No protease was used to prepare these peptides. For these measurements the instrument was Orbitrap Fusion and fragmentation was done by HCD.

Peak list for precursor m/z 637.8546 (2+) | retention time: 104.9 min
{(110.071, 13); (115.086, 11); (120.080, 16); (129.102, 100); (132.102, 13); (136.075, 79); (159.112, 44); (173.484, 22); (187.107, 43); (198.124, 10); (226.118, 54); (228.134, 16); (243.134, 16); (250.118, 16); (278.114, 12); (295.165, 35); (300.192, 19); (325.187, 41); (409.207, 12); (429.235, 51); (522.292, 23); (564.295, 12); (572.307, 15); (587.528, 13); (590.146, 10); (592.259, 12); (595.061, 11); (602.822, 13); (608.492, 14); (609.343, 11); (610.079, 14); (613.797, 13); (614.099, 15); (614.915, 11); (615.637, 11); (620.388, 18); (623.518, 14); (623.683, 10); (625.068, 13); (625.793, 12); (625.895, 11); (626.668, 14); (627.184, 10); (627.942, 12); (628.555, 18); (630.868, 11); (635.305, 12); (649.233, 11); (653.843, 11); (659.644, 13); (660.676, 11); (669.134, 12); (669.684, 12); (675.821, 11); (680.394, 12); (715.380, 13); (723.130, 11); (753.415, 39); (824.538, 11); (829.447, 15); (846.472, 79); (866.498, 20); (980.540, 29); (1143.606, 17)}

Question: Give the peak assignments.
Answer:
132.102,y1
295.165,y2
409.207,y3
522.292,y4
846.472,y7
187.107,b2
300.192,b3
429.235,b4
753.415,b7
866.498,b8
980.540,b9
1143.606,b10
829.447,y7-NH3
159.112,a2
325.187,internal PQV
715.380,internal PQVLNY
136.075,immonium Y

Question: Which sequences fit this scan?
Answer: SVLEPQVLNYL (99%)

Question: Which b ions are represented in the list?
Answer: b2, b3, b4, b7, b8, b9 and b10.

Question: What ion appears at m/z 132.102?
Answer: At m/z 132.102 the ion is y1, which denotes the last residue (L), charge 1+.

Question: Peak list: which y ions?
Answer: y1, y2, y3, y4 and y7.

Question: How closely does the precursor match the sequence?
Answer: The expected m/z is 637.8532, making the error +2.2 ppm.